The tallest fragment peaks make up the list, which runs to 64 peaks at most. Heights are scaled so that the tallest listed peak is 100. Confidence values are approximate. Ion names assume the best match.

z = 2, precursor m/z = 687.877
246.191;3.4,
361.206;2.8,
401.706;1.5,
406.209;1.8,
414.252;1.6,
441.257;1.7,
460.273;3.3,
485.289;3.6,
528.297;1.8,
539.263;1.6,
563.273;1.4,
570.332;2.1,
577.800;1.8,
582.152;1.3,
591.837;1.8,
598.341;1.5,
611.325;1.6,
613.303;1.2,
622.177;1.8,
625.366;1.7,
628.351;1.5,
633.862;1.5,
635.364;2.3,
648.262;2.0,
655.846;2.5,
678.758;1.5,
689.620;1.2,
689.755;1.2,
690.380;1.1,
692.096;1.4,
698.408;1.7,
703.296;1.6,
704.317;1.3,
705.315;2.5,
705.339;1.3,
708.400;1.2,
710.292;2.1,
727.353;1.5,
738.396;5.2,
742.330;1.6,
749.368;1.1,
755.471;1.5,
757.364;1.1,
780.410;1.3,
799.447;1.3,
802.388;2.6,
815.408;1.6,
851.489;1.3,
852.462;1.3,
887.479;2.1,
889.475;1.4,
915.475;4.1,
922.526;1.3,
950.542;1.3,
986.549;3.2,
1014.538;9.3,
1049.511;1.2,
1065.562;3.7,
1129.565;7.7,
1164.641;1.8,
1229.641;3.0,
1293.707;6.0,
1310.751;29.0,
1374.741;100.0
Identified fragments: 361.206 y3+ +DVK | 460.273 y4+ +V | 802.388 b7+ | 915.475 b8+ +I | 1014.538 b9+ +V | 1129.565 b10+ +D | 539.263 b5-NH3+ | 950.542 b9-CH4SO+ | 1065.562 b10-CH4SO+ | 1164.641 b11-CH4SO+ | 887.479 a8+ | 986.549 a9+ | 1374.741 p+
Putative peptide: RPTSNM[Oxidation]VIVDVK
Conf.: fairly confident
Formula: C58H103N17O19S
Theoretical neutral mass: 1373.7337 Da
Cleavages seen: 4 of 11
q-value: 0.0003
Measured neutral mass: 1373.739 Da
Residues whose order the peaks leave open: R1-V7, V11-K12

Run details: Proteolysis: trypsin.